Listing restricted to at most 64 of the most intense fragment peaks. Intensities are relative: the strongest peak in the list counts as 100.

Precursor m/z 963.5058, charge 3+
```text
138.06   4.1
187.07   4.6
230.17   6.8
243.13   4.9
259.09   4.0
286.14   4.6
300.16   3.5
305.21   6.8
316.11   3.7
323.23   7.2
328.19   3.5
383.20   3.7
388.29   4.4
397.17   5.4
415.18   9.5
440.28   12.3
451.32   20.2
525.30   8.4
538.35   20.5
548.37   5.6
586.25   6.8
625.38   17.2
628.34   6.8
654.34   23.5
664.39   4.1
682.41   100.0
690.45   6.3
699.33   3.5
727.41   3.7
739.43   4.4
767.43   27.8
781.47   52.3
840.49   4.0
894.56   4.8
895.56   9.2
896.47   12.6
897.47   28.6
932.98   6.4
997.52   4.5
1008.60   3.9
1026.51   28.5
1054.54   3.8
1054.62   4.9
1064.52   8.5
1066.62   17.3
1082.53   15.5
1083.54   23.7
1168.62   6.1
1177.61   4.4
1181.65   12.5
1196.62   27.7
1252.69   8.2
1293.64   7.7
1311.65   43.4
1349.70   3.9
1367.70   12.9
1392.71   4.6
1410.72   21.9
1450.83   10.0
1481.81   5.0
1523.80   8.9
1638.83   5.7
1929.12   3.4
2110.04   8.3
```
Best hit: (+304.21)-YGELEEGIDVLDADGNLVGSSK(+304.21)
Probability: 0.99
Modified residues: a TMTpro tag on the N-terminus and a TMTpro tag on K22
Formula: C113[13C]14H204N26[15N]4O45
Precursor error: +0.3 ppm
Share of listed intensity explained: 51%
Backbone bonds with an ion: 12 of 21
Protein's organism: Rattus norvegicus
Order taken from the database: Y1-G2, E6-G7, I8-G15
Interpreted peaks: 187.07: internal GE; 243.13: internal EL; 259.09: internal EE; 286.14: internal GID; 300.16: internal GEL; 305.21: intact tag; 316.11: internal EEG; 328.19: internal IDV; 415.18: internal EGID; 440.28: a1; 451.32: y1; 525.30: b2; 538.35: y2; 625.38: y3; 654.34: b3; 664.39: y4-H2O; 682.41: y4; 739.43: a4; 767.43: b4; 781.47: y5; 894.56: y6; 896.47: b5; 1008.60: y7; 1054.54: a7; 1064.52: b7-H2O; 1082.53: b7; 1177.61: b8-H2O; 1349.70: y11-NH3

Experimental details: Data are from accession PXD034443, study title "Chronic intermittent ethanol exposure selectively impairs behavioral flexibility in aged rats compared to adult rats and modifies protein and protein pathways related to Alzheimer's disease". This sample is of Rattus norvegicus origin. Sample conditions: material: hippocampus; time: young adult (8 weeks old at start); tmt mix: ethanol gavage and water gavage rats; fraction: 16. Cleaved with trypsin. Instrument = Q Exactive HF.